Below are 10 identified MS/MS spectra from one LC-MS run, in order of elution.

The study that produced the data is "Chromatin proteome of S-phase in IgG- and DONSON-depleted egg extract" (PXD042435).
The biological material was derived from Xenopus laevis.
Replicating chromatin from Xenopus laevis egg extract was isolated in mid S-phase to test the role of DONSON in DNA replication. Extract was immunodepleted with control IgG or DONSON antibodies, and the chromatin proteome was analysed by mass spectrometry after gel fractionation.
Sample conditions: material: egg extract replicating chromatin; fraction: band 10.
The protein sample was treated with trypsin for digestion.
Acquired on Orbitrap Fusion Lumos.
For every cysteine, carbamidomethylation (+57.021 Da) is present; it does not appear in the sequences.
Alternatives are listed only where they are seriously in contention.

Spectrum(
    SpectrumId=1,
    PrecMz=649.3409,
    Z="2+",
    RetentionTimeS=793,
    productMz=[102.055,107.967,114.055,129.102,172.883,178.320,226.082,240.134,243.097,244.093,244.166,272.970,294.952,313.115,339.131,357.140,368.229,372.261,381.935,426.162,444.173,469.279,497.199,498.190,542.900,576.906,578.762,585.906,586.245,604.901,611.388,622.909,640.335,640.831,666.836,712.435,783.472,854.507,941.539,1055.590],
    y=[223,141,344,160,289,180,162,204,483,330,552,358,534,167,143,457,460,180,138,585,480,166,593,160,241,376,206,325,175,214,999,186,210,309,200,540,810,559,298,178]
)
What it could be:
  [Acetyl]-AENSAATPAAKPK, probability 0.99
Monoisotopic mass: 1296.6674 Da
Interpreted peaks:
102.055: imm. E
114.055: b(1)
129.102: y(1)-18
226.082: internal EN-18
240.134: internal PAA
243.097: b(2)
244.093: internal EN
244.166: y(2)
339.131: b(3)-18
357.140: b(3)
368.229: internal PAAK
372.261: y(3)
426.162: b(4)-18
444.173: b(4)
497.199: b(5)-18
586.245: b(6)
611.388: y(6)
640.335: precursor-18^2+
640.831: precursor-17^2+
712.435: y(7)
783.472: y(8)
854.507: y(9)
941.539: y(10)
1055.590: y(11)

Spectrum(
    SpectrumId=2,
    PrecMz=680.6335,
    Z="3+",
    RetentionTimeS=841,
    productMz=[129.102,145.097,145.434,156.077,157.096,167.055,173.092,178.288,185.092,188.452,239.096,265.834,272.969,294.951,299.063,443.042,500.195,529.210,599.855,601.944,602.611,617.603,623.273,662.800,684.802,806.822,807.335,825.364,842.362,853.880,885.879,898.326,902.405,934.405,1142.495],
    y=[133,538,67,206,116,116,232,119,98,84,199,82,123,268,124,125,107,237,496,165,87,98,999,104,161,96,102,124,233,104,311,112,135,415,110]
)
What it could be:
  TAPSADEPVEKQEEPM[Oxidation]EH, probability 0.90
Monoisotopic mass: 2038.8790 Da
Interpreted peaks:
145.097: a(2)
156.077: y(1)
173.092: b(2)
529.210: y(4)
623.273: y(16)^3+
684.802: y(11)^2+
842.362: y(14)^2+
853.880: y(15)-64^2+
885.879: y(15)^2+
898.326: y(7)-17
902.405: y(16)-64^2+
934.405: y(16)^2+

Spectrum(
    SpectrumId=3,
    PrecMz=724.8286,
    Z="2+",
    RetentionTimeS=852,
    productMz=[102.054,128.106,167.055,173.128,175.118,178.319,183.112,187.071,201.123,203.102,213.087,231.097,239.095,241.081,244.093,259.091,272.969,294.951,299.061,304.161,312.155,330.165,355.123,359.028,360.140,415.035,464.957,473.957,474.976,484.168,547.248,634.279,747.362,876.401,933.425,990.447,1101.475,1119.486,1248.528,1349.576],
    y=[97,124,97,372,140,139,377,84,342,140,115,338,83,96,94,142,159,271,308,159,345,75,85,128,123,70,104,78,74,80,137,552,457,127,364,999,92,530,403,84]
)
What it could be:
  VTEEGGELSNEER, probability 0.99
Monoisotopic mass: 1447.6427 Da
Interpreted peaks:
102.054: imm. E
173.128: a(2)
175.118: y(1)
183.112: b(2)-18
187.071: internal EG
201.123: b(2)
203.102: internal TE-28
213.087: internal TE-18
231.097: internal TE
241.081: internal EE-18
244.093: internal NE
259.091: internal EE
304.161: y(2)
312.155: b(3)-18
330.165: b(3)
360.140: internal TEE
547.248: y(4)
634.279: y(5)
747.362: y(6)
876.401: y(7)
933.425: y(8)
990.447: y(9)
1101.475: y(10)-18
1119.486: y(10)
1248.528: y(11)
1349.576: y(12)

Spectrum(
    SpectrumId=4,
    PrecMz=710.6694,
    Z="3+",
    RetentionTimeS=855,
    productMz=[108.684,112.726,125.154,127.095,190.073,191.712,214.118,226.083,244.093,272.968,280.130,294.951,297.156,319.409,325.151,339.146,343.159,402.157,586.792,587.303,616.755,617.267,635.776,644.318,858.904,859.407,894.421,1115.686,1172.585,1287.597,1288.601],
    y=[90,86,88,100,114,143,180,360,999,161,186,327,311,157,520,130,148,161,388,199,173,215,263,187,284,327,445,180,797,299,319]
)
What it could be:
  ENVASENVDPNAEQETQKK, probability 0.90
Monoisotopic mass: 2128.9873 Da
Interpreted peaks:
214.118: internal NV
226.083: b(2)-18
244.093: b(2)
325.151: b(3)-18
343.159: b(3)
586.792: y(10)^2+
644.318: y(11)^2+
858.904: y(15)^2+
859.407: y(15)^2+ M+1
894.421: y(16)^2+
1172.585: y(10)
1287.597: y(11)
1288.601: y(11) M+1

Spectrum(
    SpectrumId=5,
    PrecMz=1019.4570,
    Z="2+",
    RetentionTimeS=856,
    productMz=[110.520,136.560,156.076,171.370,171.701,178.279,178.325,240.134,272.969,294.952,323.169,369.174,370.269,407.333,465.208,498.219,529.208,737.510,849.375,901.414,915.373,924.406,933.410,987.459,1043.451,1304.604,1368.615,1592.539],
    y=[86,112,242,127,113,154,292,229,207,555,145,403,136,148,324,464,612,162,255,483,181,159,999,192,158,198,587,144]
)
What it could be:
  TAPAAEEPVEKQEEPM[Oxidation]EH, probability 0.90
Monoisotopic mass: 2036.8997 Da
Protein's organism: Xenopus laevis
Interpreted peaks:
156.076: y(1)
240.134: internal APA
323.169: b(4)-18
465.208: y(4)-64
498.219: internal PAAEE
529.208: y(4)
849.375: y(14)^2+
901.414: y(16)-64^2+
924.406: y(16)-18^2+
933.410: y(16)^2+
987.459: precursor-64^2+
1043.451: y(8)
1368.615: y(11)

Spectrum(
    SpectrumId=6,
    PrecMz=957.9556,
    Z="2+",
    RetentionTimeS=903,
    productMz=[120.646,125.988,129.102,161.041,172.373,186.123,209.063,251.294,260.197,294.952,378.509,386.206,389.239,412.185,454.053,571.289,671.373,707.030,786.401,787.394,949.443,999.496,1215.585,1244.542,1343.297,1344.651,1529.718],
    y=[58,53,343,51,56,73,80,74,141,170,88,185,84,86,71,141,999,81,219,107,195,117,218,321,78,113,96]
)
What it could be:
  AGKENAESENVDPNAELK, probability 0.90
Monoisotopic mass: 1913.8967 Da
Protein's organism: Xenopus laevis
Interpreted peaks:
129.102: y(1)-18
186.123: internal GK
260.197: y(2)
386.206: b(4)
389.239: y(3)
412.185: internal PNAE
571.289: b(6)
671.373: y(6)
786.401: y(7)
949.443: precursor-17^2+
999.496: y(9)
1215.585: y(11)
1244.542: b(12)
1344.651: y(12)
1529.718: y(14)

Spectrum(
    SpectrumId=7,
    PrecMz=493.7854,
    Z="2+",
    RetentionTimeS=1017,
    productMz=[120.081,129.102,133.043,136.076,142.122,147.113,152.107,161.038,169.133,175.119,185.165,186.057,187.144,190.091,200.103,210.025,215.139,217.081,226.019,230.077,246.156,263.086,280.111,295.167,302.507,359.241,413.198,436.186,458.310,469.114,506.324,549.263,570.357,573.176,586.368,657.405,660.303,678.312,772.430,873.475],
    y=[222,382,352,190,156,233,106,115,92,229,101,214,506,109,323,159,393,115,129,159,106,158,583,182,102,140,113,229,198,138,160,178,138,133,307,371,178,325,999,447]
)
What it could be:
  LTDAQVLAR, probability 0.99
Monoisotopic mass: 985.5556 Da
Interpreted peaks:
175.119: y(1)
187.144: a(2)
215.139: b(2)
246.156: y(2)
359.241: y(3)
458.310: y(4)
586.368: y(5)
657.405: y(6)
772.430: y(7)
873.475: y(8)

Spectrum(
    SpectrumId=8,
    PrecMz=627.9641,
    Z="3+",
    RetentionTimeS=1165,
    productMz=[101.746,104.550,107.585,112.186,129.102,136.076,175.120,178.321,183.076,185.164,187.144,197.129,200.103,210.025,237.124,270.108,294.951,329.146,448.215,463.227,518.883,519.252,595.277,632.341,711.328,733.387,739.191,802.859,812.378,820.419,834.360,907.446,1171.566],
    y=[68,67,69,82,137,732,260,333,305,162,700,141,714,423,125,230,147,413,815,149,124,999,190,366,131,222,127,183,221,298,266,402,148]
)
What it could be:
  AQEPGDITYSSTLAGSER, probability 0.99
Monoisotopic mass: 1880.8752 Da
Protein's organism: Xenopus laevis
Interpreted peaks:
136.076: imm. Y
175.120: y(1)
183.076: b(2)-17
200.103: b(2)
270.108: internal PGD
329.146: b(3)
448.215: y(4)
519.252: y(5)
632.341: y(6)
711.328: b(7)
733.387: y(7)
812.378: b(8)
820.419: y(8)
907.446: y(9)
1171.566: y(11)

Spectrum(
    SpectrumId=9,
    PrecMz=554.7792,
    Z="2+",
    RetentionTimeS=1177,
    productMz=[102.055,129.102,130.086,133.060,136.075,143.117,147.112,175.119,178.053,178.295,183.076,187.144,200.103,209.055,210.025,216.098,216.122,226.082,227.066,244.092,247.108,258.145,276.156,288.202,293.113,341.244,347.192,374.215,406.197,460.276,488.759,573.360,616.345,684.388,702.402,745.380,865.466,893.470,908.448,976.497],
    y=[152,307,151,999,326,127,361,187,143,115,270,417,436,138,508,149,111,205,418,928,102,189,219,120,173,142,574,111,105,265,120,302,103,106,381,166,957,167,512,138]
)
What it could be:
  DQYELLAEK, probability 0.99
Monoisotopic mass: 1107.5448 Da
Interpreted peaks:
102.055: imm. E
129.102: y(1)-18
130.086: y(1)-17
136.075: imm. Y
147.112: y(1)
216.098: a(2)
226.082: b(2)-18
227.066: b(2)-17
244.092: b(2)
258.145: y(2)-18
276.156: y(2)
293.113: internal YE
347.192: y(3)
406.197: internal YEL
460.276: y(4)
573.360: y(5)
684.388: y(6)-18
702.402: y(6)
865.466: y(7)
976.497: y(8)-17

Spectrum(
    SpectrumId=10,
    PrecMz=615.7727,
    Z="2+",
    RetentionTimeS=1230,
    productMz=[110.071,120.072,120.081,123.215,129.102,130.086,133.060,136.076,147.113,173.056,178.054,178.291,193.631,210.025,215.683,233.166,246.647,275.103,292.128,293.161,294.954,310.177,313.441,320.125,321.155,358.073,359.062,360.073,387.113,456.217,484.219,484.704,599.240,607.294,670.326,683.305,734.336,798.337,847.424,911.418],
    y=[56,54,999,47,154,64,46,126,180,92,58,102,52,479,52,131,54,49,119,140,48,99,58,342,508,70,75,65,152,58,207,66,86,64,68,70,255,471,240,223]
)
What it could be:
  DGFIDM[Oxidation]M[Oxidation]ELK, probability 0.99
Monoisotopic mass: 1229.5308 Da
Interpreted peaks:
120.081: imm. F
129.102: y(1)-18
130.086: y(1)-17
147.113: y(1)
173.056: b(2)
292.128: a(3)
320.125: b(3)
456.217: y(7)^2+
683.305: y(5)
734.336: y(6)-64
798.337: y(6)
847.424: y(7)-64
911.418: y(7)